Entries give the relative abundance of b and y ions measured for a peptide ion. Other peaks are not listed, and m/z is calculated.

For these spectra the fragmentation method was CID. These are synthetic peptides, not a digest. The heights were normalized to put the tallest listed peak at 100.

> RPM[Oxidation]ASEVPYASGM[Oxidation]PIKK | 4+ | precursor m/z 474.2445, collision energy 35
138.108 [1] = y2^2+;
147.113 [1] = y1;
162.453 [1] = y4^3+;
201.102 [2] = b3^2+;
211.465 [1] = y5^3+;
230.472 [1] = y6^3+;
236.620 [1] = b4^2+;
243.176 [1] = y4^2+;
254.161 [18] = b2;
259.483 [1] = y7^3+;
275.208 [1] = y2;
280.136 [5] = b5^2+;
283.162 [1] = y8^3+;
337.516 [1] = y9^3+;
345.204 [9] = y6^2+;
369.867 [100] = y10^3+;
388.292 [1] = y3;
388.720 [2] = y7^2+;
394.192 [28] = b7^2+;
401.197 [3] = b3;
402.890 [8] = y11^3+;
424.239 [3] = y8^2+;
442.718 [5] = b8^2+;
445.904 [1] = y12^3+;
472.234 [1] = b4;
485.345 [1] = y4;
498.594 [1] = y14^3+;
505.771 [7] = y9^2+;
524.250 [1] = b9^2+;
554.297 [95] = y10^2+;
559.266 [2] = b5;
579.957 [1] = y16^3+;
583.288 [1] = b16^3+;
603.831 [10] = y11^2+;
632.380 [1] = y5;
668.352 [23] = y12^2+;
688.308 [21] = b6;
689.401 [8] = y6;
705.313 [1] = b13^2+;
711.869 [5] = y13^2+;
747.387 [2] = y14^2+;
776.433 [1] = y7;
787.377 [13] = b7;
810.381 [1] = b15^2+;
820.905 [1] = y15^2+;
847.471 [1] = y8;
869.431 [1] = y16^2+;
874.429 [1] = b16^2+;
1047.493 [1] = b9

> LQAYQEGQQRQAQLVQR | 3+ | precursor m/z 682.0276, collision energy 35
242.150 [5] = b2;
258.169 [1] = y4^2+;
303.178 [1] = y2;
313.187 [3] = b3;
322.198 [1] = y5^2+;
402.246 [1] = y3;
421.746 [1] = y7^2+;
476.250 [1] = b4;
499.796 [1] = y8^2+;
515.330 [1] = y4;
563.826 [2] = y9^2+;
601.799 [2] = b10^2+;
604.309 [1] = b5;
627.855 [1] = y10^2+;
643.389 [1] = y5;
656.366 [9] = y11^2+;
665.829 [1] = b11^2+;
701.347 [1] = b12^2+;
714.426 [1] = y6;
720.887 [9] = y12^2+;
733.352 [1] = b6;
765.376 [1] = b13^2+;
784.916 [13] = y13^2+;
790.373 [1] = b7;
821.918 [1] = b14^2+;
842.484 [1] = y7;
866.448 [22] = y14^2+;
871.453 [1] = b15^2+;
901.966 [100] = y15^2+;
918.432 [1] = b8;
935.482 [1] = b16^2+;
965.996 [2] = y16^2+;
1046.490 [1] = b9;
1401.687 [1] = b12

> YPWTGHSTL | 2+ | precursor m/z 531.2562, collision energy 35
229.124 [1] = y4^2+;
233.150 [26] = y2;
261.123 [14] = b2;
308.158 [1] = y6^2+;
320.182 [4] = y3;
371.669 [7] = b6^2+;
401.198 [26] = y7^2+;
415.185 [11] = b7^2+;
447.203 [24] = b3;
449.725 [100] = y8^2+;
465.709 [47] = b8^2+;
514.262 [52] = y5;
548.250 [5] = b4;
605.272 [1] = b5;
615.310 [20] = y6;
742.331 [22] = b6;
801.389 [44] = y7;
829.363 [15] = b7;
898.442 [8] = y8;
930.410 [6] = b8

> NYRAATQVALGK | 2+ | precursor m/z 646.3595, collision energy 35
204.134 [21] = y2;
278.114 [1] = b2;
308.195 [1] = y6^2+;
317.218 [29] = y3;
339.172 [2] = b6^2+;
388.255 [31] = y4;
394.237 [9] = y8^2+;
403.201 [9] = b7^2+;
429.756 [6] = y9^2+;
434.215 [9] = b3;
452.735 [28] = b8^2+;
487.324 [11] = y5;
488.254 [18] = b9^2+;
505.252 [6] = b4;
507.806 [5] = y10^2+;
544.796 [5] = b10^2+;
573.307 [9] = b11^2+;
576.289 [28] = b5;
589.338 [7] = y11^2+;
615.382 [18] = y6;
677.337 [8] = b6;
716.430 [11] = y7;
787.467 [10] = y8;
805.395 [41] = b7;
858.504 [14] = y9;
904.464 [54] = b8;
975.501 [95] = b9;
1014.605 [3] = y10;
1088.585 [100] = b10;
1145.606 [41] = b11;
1177.669 [1] = y11

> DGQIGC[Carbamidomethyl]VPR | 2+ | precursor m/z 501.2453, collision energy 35
173.056 [2] = b2;
175.119 [2] = y1;
266.139 [1] = y4^2+;
272.172 [31] = y2;
294.650 [1] = y5^2+;
301.114 [33] = b3;
351.192 [1] = y6^2+;
371.240 [10] = y3;
414.198 [31] = b4;
415.221 [14] = y7^2+;
443.732 [3] = y8^2+;
471.220 [6] = b5;
531.271 [11] = y4;
588.292 [100] = y5;
631.250 [6] = b6;
701.376 [45] = y6;
730.319 [20] = b7;
827.372 [1] = b8;
829.435 [1] = y7;
886.456 [1] = y8

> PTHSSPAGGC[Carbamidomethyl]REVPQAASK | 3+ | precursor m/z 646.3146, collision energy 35
199.108 [2] = b2;
212.103 [1] = b4^2+;
234.145 [2] = y2;
301.169 [3] = y6^2+;
304.145 [1] = b6^2+;
305.182 [2] = y3;
336.167 [4] = b3;
368.175 [3] = b8^2+;
376.219 [2] = y4;
396.685 [1] = b9^2+;
415.224 [2] = y8^2+;
423.199 [3] = b4;
476.701 [2] = b10^2+;
493.275 [6] = y9^2+;
510.231 [3] = b5;
573.290 [8] = y10^2+;
601.330 [35] = y6;
607.283 [3] = b6;
630.312 [18] = y12^2+;
665.830 [2] = y13^2+;
668.807 [8] = b13^2+;
678.321 [1] = b7;
700.399 [3] = y7;
714.357 [48] = y14^2+;
735.342 [1] = b8;
757.873 [45] = y15^2+;
792.363 [9] = b9;
801.389 [100] = y16^2+;
816.881 [4] = b16^2+;
829.441 [3] = y8;
852.400 [11] = b17^2+;
869.918 [45] = y17^2+;
895.916 [12] = b18^2+;
920.442 [9] = y18^2+;
952.394 [1] = b10;
985.543 [1] = y9;
1108.495 [1] = b11;
1145.573 [2] = y10;
1237.538 [1] = b12;
1336.606 [1] = b13;
1427.706 [1] = y14;
1433.659 [1] = b14

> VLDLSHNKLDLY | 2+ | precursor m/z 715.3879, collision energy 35
213.160 [2] = b2;
295.165 [8] = y2;
328.187 [10] = b3;
333.184 [6] = b6^2+;
383.211 [1] = y6^2+;
410.192 [2] = y3;
441.271 [3] = b4;
454.253 [2] = b8^2+;
495.256 [3] = y8^2+;
510.795 [7] = b9^2+;
523.276 [1] = y4;
528.303 [19] = b5;
551.798 [9] = y9^2+;
568.309 [21] = b10^2+;
609.312 [13] = y10^2+;
624.851 [100] = b11^2+;
651.371 [5] = y5;
665.362 [13] = b6;
665.854 [13] = y11^2+;
765.414 [8] = y6;
779.405 [4] = b7;
902.473 [13] = y7;
907.500 [6] = b8;
989.505 [12] = y8;
1020.584 [8] = b9;
1102.589 [27] = y9;
1135.611 [16] = b10;
1217.616 [3] = y10;
1248.695 [33] = b11